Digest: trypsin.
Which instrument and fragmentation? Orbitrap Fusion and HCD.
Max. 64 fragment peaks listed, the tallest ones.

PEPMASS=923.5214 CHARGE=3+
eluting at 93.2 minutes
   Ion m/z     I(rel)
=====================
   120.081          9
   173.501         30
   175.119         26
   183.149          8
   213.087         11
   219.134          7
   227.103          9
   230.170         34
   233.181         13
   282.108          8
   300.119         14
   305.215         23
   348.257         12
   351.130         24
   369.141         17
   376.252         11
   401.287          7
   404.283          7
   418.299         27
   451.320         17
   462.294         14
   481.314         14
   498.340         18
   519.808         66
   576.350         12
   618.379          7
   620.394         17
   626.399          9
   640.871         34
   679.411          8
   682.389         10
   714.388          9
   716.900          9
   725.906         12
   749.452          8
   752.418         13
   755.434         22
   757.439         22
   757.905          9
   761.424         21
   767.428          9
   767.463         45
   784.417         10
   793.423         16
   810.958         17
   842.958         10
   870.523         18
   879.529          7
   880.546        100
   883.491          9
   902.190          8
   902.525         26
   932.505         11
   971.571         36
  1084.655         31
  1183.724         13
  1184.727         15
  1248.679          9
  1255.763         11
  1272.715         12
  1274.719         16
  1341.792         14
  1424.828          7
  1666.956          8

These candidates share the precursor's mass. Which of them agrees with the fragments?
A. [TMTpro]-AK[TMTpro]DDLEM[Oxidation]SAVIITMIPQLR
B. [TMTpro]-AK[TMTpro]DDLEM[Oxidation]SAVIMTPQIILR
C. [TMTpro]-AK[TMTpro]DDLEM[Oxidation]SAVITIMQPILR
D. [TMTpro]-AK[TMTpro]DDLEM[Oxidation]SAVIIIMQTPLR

The answer is C.

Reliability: near certain, 99%
Labelled peaks: {"175.119": "y(1)+", "305.215": "whole tag", "348.257": "a(1)+", "376.252": "b(1)+", "401.287": "y(3)+", "462.294": "b(3)++", "481.314": "y(4)-NH3+", "498.340": "y(4)+", "519.808": "b(4)++", "576.350": "b(5)++", "626.399": "y(5)+", "640.871": "b(6)++", "714.388": "b(7)++", "757.439": "y(6)+", "757.905": "b(8)++", "784.417": "b(9)-H2O++", "793.423": "b(9)++", "842.958": "b(10)++", "870.523": "y(7)+", "902.190": "parent-CH4SO+++", "971.571": "y(8)+", "1084.655": "y(9)+", "1183.724": "y(10)+", "1184.727": "y(10)+ 13C", "1341.792": "y(12)+", "1424.828": "y(13)-CH4SO+", "1666.956": "y(15)-CH4SO+"}